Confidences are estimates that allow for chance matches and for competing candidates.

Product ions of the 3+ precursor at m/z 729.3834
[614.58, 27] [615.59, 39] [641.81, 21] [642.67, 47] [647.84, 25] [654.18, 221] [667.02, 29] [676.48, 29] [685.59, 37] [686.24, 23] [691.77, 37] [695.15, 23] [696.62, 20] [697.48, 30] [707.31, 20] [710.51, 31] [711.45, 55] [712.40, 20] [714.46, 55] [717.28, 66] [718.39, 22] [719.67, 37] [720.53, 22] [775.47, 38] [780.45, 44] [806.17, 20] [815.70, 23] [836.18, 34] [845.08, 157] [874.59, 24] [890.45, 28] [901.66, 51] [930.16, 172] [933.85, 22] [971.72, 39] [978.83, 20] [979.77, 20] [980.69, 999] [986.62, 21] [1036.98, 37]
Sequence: IITGLENLDDDIVVFHSGTK - very strong, 99%
Modified residues: none
Elemental formula: C97H156N24O33
Calculated monoisotopic mass: 2185.1267 Da
Precursor error: +0.8 ppm
Explained intensity: 61%
Neutral mass: 2185.128 Da
Fragment assignments:
y6	676.48
y7	775.47
y8	874.59
y15++	845.08
y17++	930.16
y18++	980.69
y18+++	654.18

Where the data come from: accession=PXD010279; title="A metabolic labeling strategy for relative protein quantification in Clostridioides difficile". Species: Clostridioides difficile 630. Sample conditions: strain: 630Δerm; material: cells; extract: cytosolic protein fraction; medium: brain heart infusion (BHI) complex medium; time: late exponential phase; internal standard: 15N-labelled cells grown on 15N-CDCM. The digestion used trypsin. Acquired on LTQ Orbitrap Velos with CID. Fragment tolerance: 0.5 m/z.